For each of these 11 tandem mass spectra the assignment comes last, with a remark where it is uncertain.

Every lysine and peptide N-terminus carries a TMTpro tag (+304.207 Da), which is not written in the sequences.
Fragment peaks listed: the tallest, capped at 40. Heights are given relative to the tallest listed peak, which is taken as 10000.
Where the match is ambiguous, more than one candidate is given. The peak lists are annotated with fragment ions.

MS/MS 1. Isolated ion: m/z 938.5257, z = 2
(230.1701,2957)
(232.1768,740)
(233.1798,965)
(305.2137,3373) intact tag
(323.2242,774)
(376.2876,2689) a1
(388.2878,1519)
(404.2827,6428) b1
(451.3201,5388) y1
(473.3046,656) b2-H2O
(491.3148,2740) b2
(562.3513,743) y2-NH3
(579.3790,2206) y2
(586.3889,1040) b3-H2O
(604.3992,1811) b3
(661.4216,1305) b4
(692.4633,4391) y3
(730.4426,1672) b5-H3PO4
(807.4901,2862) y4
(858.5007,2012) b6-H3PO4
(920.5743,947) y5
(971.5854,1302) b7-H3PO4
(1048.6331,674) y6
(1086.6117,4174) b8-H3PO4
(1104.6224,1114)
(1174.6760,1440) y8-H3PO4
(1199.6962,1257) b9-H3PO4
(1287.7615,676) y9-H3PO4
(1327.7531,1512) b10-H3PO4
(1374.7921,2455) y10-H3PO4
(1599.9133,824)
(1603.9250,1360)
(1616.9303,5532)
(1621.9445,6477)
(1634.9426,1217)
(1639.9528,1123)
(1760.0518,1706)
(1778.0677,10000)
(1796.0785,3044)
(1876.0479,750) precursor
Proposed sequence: VSLGS[+79.9663]QIDLQK, 0.99
Modifications: phosphorylation on S5
Chemical formula: C67[13C]14H141N16[15N]4O27P
Bonds covered: 10 of 10
Residues the ladder does not order: none

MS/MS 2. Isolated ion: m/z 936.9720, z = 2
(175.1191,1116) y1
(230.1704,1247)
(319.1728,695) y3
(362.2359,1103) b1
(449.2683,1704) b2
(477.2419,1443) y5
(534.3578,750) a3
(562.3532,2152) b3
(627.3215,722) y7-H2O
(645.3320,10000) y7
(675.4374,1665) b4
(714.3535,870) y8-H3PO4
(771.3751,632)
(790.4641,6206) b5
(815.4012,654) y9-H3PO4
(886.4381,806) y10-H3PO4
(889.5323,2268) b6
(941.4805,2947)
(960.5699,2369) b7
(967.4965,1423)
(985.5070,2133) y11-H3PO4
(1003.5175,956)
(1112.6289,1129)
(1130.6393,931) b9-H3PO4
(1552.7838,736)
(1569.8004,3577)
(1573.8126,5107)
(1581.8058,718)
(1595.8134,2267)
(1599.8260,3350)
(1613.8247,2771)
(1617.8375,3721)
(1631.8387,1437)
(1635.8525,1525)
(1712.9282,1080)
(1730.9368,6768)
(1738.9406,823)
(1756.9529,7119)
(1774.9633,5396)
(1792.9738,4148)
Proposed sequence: GSLLDVATS[+79.9663]PAGTSGR, 0.98
Modifications: phosphorylation on S9
Chemical formula: C69[13C]7H131N20[15N]2O30P
Bonds covered: 11 of 15
Residues the ladder does not order: T8-S9, P10-A11, G12-T13, S14-G15

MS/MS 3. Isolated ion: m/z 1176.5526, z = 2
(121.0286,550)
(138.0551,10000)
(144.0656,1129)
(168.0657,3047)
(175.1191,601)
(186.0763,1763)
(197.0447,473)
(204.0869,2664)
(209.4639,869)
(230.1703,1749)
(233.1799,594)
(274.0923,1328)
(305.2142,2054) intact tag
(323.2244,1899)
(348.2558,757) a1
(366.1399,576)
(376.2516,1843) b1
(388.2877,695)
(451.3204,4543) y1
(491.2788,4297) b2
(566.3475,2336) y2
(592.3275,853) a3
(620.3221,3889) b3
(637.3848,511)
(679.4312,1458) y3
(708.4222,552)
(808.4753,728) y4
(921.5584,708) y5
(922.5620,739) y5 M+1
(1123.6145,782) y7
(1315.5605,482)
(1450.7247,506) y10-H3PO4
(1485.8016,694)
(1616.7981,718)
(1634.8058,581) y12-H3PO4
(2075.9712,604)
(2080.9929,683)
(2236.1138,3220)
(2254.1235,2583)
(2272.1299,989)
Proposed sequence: ADEPSS[+79.9663]EESDLEIDK, 0.65 / ADEPS[+79.9663]SEESDLEIDK, 0.35
Positional isomers that this scan does not fully resolve.

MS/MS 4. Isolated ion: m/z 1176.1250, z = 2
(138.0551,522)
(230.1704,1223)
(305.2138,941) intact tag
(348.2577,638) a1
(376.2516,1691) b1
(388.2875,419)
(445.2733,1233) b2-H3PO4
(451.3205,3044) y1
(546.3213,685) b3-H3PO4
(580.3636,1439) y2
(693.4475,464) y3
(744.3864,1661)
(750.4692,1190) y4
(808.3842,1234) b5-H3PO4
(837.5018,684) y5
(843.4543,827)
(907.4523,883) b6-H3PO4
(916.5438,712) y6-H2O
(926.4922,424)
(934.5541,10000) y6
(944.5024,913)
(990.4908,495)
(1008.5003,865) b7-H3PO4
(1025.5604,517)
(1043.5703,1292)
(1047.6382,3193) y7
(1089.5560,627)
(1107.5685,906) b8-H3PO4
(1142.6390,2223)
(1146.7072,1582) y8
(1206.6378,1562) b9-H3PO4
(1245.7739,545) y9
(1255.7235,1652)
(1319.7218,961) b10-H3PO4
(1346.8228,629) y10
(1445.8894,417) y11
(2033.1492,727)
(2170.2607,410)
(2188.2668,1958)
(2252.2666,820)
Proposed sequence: AS[+79.9663]TM[+15.9949]DVTVVLPSGLEK, 0.90 / AST[+79.9663]M[+15.9949]DVTVVLPSGLEK, 0.10
Positional isomers that this scan does not fully resolve.
Modifications: phosphorylation on S2 and oxidation on M4
Chemical formula: C87[13C]14H174N19[15N]4O35PS
Bonds covered: 12 of 15
Residues the ladder does not order: S2-D5

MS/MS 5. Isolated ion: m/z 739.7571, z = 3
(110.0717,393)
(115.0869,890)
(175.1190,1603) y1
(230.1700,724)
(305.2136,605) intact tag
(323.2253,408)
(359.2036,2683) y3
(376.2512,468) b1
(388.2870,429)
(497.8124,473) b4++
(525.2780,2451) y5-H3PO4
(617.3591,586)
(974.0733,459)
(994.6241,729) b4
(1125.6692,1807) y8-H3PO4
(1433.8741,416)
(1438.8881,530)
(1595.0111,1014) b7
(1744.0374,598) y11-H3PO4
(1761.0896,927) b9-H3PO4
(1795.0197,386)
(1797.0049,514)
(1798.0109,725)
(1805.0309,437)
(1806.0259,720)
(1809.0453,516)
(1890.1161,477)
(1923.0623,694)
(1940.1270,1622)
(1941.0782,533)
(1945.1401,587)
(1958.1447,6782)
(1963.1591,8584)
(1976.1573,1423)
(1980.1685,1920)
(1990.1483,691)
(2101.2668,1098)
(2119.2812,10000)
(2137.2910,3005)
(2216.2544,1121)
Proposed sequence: AGKEPAKPS[+79.9663]PSR, 0.90
Modifications: phosphorylation on S9
Chemical formula: C76[13C]21H165N20[15N]6O29P
Bonds covered: 5 of 11
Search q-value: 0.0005
Residues the ladder does not order: G2-E4, P5-K7, P8-S9, P10-S11

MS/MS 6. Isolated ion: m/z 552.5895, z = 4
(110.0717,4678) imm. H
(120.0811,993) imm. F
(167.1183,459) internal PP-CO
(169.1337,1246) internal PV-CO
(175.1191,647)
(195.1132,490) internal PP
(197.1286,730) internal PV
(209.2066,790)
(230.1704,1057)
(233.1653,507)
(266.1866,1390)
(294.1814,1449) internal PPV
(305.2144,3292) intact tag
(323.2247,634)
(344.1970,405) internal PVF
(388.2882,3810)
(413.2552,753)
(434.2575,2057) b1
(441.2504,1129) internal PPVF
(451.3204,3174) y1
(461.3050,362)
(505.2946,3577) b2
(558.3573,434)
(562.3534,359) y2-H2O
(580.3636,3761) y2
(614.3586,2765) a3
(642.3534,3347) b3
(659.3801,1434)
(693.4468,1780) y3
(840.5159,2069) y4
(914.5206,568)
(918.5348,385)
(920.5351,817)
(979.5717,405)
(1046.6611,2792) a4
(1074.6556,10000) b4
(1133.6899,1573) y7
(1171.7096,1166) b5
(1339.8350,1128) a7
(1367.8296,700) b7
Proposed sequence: EAHKPPVFIEK, 0.99
Modifications: only the fixed ones
Chemical formula: C85[13C]21H170N18[15N]6O25
Bonds covered: 9 of 10
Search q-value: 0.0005
Residues the ladder does not order: P6-V7

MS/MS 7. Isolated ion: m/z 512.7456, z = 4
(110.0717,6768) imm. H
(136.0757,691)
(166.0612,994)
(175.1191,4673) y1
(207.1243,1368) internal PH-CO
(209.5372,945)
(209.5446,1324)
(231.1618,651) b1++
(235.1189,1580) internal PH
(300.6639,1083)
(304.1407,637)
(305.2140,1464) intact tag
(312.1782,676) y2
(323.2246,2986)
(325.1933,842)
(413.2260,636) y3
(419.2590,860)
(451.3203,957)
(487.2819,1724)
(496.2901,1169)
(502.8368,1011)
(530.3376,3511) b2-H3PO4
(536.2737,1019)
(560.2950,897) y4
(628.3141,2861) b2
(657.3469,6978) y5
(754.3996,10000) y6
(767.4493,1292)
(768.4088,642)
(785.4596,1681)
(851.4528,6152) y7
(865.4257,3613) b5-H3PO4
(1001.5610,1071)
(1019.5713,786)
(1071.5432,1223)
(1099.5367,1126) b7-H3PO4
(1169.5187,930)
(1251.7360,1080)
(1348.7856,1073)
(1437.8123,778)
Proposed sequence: RS[+79.9663]PAS[+79.9663]PHPPPFTHR, 0.99
Modifications: phosphorylation on S2 and phosphorylation on S5
Chemical formula: C79[13C]7H133N25[15N]2O27P2
Bonds covered: 9 of 13
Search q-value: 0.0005
Residues the ladder does not order: P3-H7

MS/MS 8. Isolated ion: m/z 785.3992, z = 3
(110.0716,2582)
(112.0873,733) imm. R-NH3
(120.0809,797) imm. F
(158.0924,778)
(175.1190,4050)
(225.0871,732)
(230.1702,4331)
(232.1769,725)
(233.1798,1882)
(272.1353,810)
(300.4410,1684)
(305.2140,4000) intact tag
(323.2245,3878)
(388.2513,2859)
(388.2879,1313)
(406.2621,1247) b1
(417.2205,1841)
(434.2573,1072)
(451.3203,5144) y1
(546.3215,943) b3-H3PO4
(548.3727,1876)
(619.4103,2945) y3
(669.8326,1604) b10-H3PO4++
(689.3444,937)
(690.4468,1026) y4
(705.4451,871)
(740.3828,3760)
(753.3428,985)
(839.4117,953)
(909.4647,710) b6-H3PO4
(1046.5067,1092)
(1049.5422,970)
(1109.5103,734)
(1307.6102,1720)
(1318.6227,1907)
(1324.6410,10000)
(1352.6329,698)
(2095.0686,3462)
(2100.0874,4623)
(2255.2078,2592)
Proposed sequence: TAS[+79.9663]FSESRADEVAPAK, 0.75 / TASFS[+79.9663]ESRADEVAPAK, 0.10
Positional isomers that this scan does not fully resolve.

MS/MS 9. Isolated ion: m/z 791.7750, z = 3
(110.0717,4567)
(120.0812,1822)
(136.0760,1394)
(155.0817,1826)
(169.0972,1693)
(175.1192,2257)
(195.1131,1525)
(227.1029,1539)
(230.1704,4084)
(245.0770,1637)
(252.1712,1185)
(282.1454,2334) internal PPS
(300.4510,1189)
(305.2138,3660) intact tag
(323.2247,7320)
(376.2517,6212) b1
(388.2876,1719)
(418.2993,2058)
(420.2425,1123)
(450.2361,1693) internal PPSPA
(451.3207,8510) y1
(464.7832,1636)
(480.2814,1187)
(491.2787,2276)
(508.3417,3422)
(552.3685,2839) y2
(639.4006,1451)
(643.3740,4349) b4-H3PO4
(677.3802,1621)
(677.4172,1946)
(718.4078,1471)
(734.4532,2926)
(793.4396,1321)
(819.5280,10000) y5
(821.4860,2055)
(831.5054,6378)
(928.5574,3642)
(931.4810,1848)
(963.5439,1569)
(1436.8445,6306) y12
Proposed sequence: APST[+79.9663]PVPPSPAPAPGLTK, 0.60 / APS[+79.9663]TPVPPSPAPAPGLTK, 0.20 / APSTPVPPS[+79.9663]PAPAPGLTK, 0.10
Positional isomers that this scan does not fully resolve.

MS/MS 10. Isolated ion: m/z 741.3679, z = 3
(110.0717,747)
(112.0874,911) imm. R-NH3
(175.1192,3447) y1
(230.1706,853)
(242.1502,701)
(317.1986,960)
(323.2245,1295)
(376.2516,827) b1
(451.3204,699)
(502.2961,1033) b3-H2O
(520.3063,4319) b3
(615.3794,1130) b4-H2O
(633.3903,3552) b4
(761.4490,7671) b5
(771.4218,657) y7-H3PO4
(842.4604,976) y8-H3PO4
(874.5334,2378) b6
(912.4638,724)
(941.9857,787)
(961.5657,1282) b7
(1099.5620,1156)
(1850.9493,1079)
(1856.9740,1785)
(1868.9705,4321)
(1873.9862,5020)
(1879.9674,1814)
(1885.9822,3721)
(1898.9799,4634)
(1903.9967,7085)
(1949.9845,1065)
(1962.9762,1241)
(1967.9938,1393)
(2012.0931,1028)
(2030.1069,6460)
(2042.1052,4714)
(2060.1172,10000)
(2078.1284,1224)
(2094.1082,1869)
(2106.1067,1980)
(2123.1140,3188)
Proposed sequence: AGSLQLSSM[+15.9949]SAGNSS[+79.9663]LRR, 0.50 / AGSLQLSSM[+15.9949]SAGNS[+79.9663]SLRR, 0.45
Positional isomers that this scan does not fully resolve.

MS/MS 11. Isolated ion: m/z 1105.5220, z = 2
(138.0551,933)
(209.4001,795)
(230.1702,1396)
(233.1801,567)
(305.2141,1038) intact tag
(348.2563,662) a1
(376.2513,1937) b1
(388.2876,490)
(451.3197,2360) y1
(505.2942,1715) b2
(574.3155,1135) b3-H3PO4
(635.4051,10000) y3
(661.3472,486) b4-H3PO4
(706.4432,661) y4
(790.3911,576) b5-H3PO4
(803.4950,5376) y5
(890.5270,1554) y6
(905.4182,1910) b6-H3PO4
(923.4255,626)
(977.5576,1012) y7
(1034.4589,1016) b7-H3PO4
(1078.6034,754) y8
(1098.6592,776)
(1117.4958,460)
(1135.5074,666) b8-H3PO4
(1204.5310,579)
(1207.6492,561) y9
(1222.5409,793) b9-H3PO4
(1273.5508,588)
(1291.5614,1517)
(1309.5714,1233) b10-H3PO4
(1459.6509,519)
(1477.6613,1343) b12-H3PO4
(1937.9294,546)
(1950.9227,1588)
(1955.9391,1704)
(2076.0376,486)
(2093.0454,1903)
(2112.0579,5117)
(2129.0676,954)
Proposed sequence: AES[+79.9663]SEDETSSPAPSK, 0.75 / AESS[+79.9663]EDETSSPAPSK, 0.25
Positional isomers that this scan does not fully resolve.

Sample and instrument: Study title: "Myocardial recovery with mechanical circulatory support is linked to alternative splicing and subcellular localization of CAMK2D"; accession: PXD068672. Organism of origin: Homo sapiens. SP3 digestion with Lys-C/trypsin, serial TiO2 then Fe-NTA phosphopeptide enrichment, TMTpro labelling, high-pH reversed-phase fractionation into 12 fractions, nanoLC C18 on Q Exactive HF-X, MS2 by HCD. Protease for the digest: trypsin. Which instrument? Q Exactive HF-X. Fragments with a clear isotope pattern were recalculated as singly charged ions.